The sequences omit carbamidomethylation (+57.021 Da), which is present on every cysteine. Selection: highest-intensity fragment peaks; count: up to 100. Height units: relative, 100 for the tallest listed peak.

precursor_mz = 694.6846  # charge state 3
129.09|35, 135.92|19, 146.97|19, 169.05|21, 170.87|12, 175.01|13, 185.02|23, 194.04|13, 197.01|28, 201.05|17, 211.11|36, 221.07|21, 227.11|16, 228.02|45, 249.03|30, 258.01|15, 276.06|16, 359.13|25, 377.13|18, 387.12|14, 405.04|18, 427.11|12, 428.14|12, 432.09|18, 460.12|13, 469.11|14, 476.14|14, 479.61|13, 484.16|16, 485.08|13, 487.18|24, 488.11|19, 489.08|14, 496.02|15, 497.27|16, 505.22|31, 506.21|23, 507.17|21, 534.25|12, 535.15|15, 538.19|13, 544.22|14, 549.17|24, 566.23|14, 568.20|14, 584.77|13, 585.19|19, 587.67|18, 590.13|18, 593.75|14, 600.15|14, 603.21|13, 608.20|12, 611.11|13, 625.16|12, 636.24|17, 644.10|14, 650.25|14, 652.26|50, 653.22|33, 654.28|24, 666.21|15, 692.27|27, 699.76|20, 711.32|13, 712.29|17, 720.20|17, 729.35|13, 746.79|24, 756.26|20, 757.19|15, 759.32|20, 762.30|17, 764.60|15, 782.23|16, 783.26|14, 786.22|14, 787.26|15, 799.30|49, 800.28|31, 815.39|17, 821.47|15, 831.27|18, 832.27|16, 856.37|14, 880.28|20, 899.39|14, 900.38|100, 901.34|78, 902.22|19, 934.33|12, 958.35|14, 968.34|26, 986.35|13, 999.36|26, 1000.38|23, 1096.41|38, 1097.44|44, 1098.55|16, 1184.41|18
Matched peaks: 146.97 y1+ +K | 377.13 y3+ +ET | 505.22 y4+ +Q | 652.26 y5+ +F | 799.30 y6+ +F | 900.38 y7+ +T | 999.36 y8+ +V | 1096.41 y9+ +P | 228.02 b2+ +VQ | 600.15 b5+ +EDK | 786.22 b7+ +EG | 899.39 b8+ +L | 986.35 b9+ +S | 129.09 y1-H2O+ | 359.13 y3-H2O+ | 487.18 y4-H2O+ | 968.34 b17++ or b9-H2O+ | 800.28 y6+ M+1
Plausible peptides: {"VQEDKEGLSPVTFFQETK": "98%"}
Formula: C93H144N22O32 | Calculated mass: 2081.0317 Da | Precursor error: +0.1 ppm | Intensity explained: 28% | Cleavages seen: 12 of 17 | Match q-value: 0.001 | Order not fixed by the main ion series: V1-Q2, E3-K5, E6-G7, E16-T17

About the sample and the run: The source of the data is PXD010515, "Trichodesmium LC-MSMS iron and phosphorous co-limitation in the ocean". The sample derives from Trichodesmium erythraeum IMS101. Sample conditions: strain: IMS101. Digestion: trypsin. Mass spectrometer used: Orbitrap Fusion. Expect fragment mass errors of up to 0.5 m/z.